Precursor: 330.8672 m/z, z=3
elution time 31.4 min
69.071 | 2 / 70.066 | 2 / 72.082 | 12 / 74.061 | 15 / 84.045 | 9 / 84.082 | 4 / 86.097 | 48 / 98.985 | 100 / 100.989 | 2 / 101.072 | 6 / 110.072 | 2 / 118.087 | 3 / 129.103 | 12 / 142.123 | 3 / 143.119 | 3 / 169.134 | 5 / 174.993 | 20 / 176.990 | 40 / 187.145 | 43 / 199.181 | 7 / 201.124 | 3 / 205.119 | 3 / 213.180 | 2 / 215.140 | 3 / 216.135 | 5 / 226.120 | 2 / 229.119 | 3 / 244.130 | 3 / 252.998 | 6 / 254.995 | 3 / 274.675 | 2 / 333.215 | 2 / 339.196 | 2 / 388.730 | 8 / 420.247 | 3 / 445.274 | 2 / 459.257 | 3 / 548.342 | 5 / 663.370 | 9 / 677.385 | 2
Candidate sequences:
1. TIIDKSKSV [confident, 99%]
Precursor mass error: +4.1 ppm | Share of listed intensity explained: 41% | Backbone bonds with an ion: 8 of 8 | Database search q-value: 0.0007 | Protein match: Hydroxymethylglutaryl-CoA synthase, cytoplasmic (HMGCS1, Q01581) | Species: Homo sapiens | Residues whose order the peaks leave open: none
Fragment matches: imm V at 72.082 | a1 at 74.061 | imm K-NH3 at 84.082 | imm L/I at 86.097 | y1 at 118.087 | a2 at 187.145 | y2 at 205.119 | b2 at 215.140 | y5^2+ at 274.675 | y3 at 333.215 | y7^2+ at 388.730 | y4 at 420.247 | y8^2+ at 445.274 | internal DKSK at 459.257 | y5 at 548.342 | y6 at 663.370

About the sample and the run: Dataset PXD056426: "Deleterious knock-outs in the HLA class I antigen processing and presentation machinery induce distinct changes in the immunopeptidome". Source species: Homo sapiens. The study examines how knocking out single genes of the HLA class I antigen processing and presentation machinery (B2M, TAP1, TAP2, TAPBP, IRF2, PDIA3, ERAP1, GANAB, SPPL3, CANX, CALR) in isogenic HAP1 cells changes the presented immunopeptidome compared with wild type cells. Three biological replicates per clone were immunoprecipitated for HLA-I peptides and measured by DDA and DIA, alongside shotgun proteomics. Conditions of this sample: strain: HAP1; material: cultured cells; extract: HLA class I immunopeptides (W6/32 immunoprecipitation). The peptides went into the measurement without being digested by a protease. Tandem mass spectra were obtained on Q Exactive HF by means of HCD fragmentation.